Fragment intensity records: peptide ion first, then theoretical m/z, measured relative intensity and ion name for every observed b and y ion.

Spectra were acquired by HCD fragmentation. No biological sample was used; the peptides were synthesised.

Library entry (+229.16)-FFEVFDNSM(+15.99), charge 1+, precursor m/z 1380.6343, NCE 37
377.24,34% b1
524.31,28% b2
653.35,100% b3
752.42,30% b4
899.49,9% b5
1014.51,30% b6
1128.56,6% b7

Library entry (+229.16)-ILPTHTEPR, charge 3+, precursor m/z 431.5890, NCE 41
175.12,32% y1
272.17,66% y2
320.16,5% y5^2
343.25,95% b1
401.21,7% y3
456.34,100% b2
502.26,41% y4
553.39,5% b3
639.32,13% y5
654.44,13% b4
740.37,5% y6
837.42,4% y7

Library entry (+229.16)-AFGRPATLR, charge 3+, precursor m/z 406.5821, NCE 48
175.12,100% y1
279.17,4% y5^2
288.20,12% y2
301.21,87% b1
331.20,13% b4^2
357.22,2% y6^2
379.73,3% b5^2
385.74,2% y7^2
389.25,14% y3
415.25,2% b6^2
448.28,33% b2
459.27,2% y8^2
460.29,26% y4
505.30,18% b3
522.31,23% b8^2
557.34,35% y5
758.45,1% b5

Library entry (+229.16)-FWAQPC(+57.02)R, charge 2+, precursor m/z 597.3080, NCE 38
175.12,73% y1
335.15,5% y2
377.24,85% b1
409.19,1% y6^2
432.20,49% y3
560.26,13% y4
563.32,59% b2
631.30,40% y5
634.36,95% b3
762.41,100% b4
817.38,63% y6

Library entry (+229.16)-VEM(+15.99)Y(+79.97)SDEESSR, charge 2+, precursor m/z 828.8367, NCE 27
175.12,25% y1
262.15,11% y2
329.24,52% b1
349.18,45% y3
458.28,31% b2
478.23,23% y4
607.27,100% y5
722.30,4% y6
848.35,6% b4
1050.41,44% b6
1179.45,13% b7
1199.39,8% y9
1308.49,14% b8
1328.43,7% y10

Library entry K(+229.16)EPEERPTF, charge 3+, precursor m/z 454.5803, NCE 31
166.09,15% y1
244.16,8% b2^2
267.13,4% y2
292.68,6% b3^2
357.21,4% b4^2
364.19,7% y3
438.22,49% y7^2
487.31,100% b2
499.78,9% b6^2
520.29,10% y4
548.30,2% b7^2
598.83,6% b8^2
649.33,58% y5
778.37,69% y6
875.43,52% y7

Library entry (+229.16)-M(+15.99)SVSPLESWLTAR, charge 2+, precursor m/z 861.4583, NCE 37
175.12,92% y1
246.16,21% y2
347.20,19% y3
377.21,31% b1
460.29,15% y4
464.24,20% b2
536.79,1% y9^2
563.31,21% b3
646.37,19% y5
650.34,33% b4
673.36,1% y12^2
733.40,88% y6
860.47,12% b6
975.53,8% y8
989.52,12% b7
1072.58,100% y9
1076.55,17% b8
1159.61,77% y10
1258.68,65% y11
1262.63,4% b9
1345.71,77% y12
1476.76,3% b11
1547.80,3% b12